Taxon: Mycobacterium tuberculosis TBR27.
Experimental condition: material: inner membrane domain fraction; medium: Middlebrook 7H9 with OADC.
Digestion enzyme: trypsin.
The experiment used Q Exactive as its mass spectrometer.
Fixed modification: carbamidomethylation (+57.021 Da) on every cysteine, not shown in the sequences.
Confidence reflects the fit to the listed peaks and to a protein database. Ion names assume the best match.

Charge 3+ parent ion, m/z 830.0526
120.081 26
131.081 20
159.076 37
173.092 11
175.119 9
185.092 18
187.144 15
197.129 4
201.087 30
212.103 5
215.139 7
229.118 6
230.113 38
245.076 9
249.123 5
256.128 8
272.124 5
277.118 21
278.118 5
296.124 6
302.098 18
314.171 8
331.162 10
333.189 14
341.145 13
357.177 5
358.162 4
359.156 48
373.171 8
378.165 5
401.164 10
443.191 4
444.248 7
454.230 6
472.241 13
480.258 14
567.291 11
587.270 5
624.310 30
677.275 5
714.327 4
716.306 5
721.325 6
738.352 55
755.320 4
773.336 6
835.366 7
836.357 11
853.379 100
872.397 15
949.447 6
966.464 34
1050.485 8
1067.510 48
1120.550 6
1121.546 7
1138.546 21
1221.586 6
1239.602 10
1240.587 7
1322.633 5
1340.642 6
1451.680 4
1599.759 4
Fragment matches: y1 175.119, y3 333.189, y4 480.258, y5 567.291, y6 624.310, y7 738.352, y8 853.379, y9 966.464, y10 1067.510, y11 1138.546, y12 1239.602, y13 1340.642, b2 159.076, b3 230.113, b4 359.156, b5 472.241, b6 587.270, b7 716.306, b8 773.336, b9 872.397, y7-NH3 721.325, y8-H2O 835.366, y8-NH3 836.357, y9-NH3 949.447, y10-NH3 1050.485, y11-H2O 1120.550, y12-H2O 1221.586, y13-H2O 1322.633, y14-H2O 1451.680, b3-H2O 212.103, b4-H2O 341.145, b5-H2O 454.230, b8-H2O 755.320, a2 131.081, a4 331.162, a5 444.248, int TA 173.092, int TI-CO 187.144, int TI-H2O 197.129, int AE 201.087, int TI 215.139, int ID 229.118, int DE 245.076, int FE-CO 249.123, int AAE 272.124, int FE 277.118, int DEG 302.098, int AEI 314.171, int EID 358.162, int FET 378.165, int DEGV 401.164, immonium F 120.081, int FE 13C 278.118, y11-H2O 13C 1121.546, y12 13C 1240.587
ID: SAAEIDEGVFETTATIDNGSFGTR
Match confidence: 0.99
Formula: C105H162N28O42; Theoretical neutral mass: 2487.1401 Da; Mass error: -1.7 ppm; Matched intensity: 93%; Bonds covered: 20 of 23; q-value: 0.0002; Species: Mycobacterium tuberculosis